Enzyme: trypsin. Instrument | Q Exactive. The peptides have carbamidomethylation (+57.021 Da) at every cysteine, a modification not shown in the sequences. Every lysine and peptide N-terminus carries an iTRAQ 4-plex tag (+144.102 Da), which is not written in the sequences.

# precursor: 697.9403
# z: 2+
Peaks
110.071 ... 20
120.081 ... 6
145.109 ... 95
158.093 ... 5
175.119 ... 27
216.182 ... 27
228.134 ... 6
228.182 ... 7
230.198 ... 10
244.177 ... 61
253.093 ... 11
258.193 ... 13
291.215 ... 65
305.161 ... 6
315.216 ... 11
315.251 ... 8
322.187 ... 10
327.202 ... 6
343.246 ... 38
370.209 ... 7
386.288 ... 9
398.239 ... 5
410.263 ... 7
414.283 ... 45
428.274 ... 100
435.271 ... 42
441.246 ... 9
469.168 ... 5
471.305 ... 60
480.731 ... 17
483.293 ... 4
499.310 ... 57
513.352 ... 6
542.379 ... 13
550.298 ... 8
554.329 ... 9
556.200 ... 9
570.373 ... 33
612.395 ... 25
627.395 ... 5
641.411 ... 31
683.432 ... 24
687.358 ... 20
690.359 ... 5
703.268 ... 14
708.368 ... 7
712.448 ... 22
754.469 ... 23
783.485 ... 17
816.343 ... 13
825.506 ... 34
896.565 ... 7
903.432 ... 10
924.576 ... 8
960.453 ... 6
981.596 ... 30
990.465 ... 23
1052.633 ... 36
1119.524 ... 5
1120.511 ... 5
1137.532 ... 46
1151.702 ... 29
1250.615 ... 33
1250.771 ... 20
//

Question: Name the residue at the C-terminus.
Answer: Lysine, K.

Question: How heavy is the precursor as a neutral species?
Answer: Subtract 1.00728 from the m/z and multiply the result by 2: 1393.866 Da.

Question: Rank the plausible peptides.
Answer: VVAGVAAALAHK, probability 99%

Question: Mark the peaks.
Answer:
imm. H	110.071
cleaved tag	145.109
a1	216.182
internal-VAG	228.134
b1	244.177
y1	291.215
a2	315.251
internal-LAH	322.187
internal-VAGV	327.202
b2	343.246
a3	386.288
y2-H2O	410.263
b3	414.283
y2	428.274
b4	471.305
y3	499.310
a5	542.379
b5	570.373
y4	612.395
b6	641.411
y5	683.432
b7	712.448
y6	754.469
b8	783.485
y7	825.506
b9	896.565
y8	924.576
y9	981.596
y10	1052.633
y11	1151.702